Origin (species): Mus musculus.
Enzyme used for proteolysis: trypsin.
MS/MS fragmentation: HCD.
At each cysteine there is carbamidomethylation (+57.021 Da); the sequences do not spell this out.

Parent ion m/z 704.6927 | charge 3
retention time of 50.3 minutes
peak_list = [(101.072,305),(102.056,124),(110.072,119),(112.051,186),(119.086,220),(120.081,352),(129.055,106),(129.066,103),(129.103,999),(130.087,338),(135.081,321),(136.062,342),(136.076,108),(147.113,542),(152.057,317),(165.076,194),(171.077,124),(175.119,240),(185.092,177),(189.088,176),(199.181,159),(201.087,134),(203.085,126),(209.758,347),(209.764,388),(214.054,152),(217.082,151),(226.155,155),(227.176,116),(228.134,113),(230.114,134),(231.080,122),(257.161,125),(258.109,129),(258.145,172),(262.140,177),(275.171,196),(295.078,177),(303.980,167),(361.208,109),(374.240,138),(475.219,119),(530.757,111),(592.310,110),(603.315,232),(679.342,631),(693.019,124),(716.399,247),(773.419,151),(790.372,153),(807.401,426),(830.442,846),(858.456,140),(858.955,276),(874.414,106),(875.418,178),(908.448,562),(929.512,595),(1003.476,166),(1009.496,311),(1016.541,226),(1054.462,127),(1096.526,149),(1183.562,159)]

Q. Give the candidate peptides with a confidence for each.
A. KPTEFIGGVSSTTQSW(+31.99)VQK (prob. 90%)

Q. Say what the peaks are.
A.
| m/z | ion |
|---|---|
| 129.103 | y1-H2O |
| 830.442 | b8 |
| 679.342 | y5 |
| 929.512 | b9 |
| 908.448 | y7 |
| 147.113 | y1 |
| 807.401 | y6 |
| 120.081 | immonium F |
| 130.087 | y1-NH3 |
| 1009.496 | y8 |
| 101.072 | immonium Q |
| 716.399 | b6 |
| 603.315 | b5 |
| 1016.541 | b10 |
| 275.171 | y2 |
| 189.088 | int ST |
| 258.145 | y2-NH3 |
| 1183.562 | y10 |
| 226.155 | b2 |
| 790.372 | y6-NH3 |
| 773.419 | b7 |
| 1096.526 | y9 |
| 374.240 | y3 |
| 230.114 | int TQ |
| 257.161 | y2-H2O |
| 102.056 | immonium E |
| 171.077 | int ST-H2O |
| 475.219 | int PTEF |
| 228.134 | int VQ |
| 592.310 | y4 |

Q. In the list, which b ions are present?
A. b2, b5, b6, b7, b8, b9 and b10.

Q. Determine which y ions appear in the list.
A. y1, y2, y3, y4, y5, y6, y7, y8, y9 and y10.

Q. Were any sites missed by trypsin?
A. Missed cleavages: none.

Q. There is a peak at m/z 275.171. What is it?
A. What appears at m/z 275.171 is y2, namely the last 2 residues (QK), charge 1+.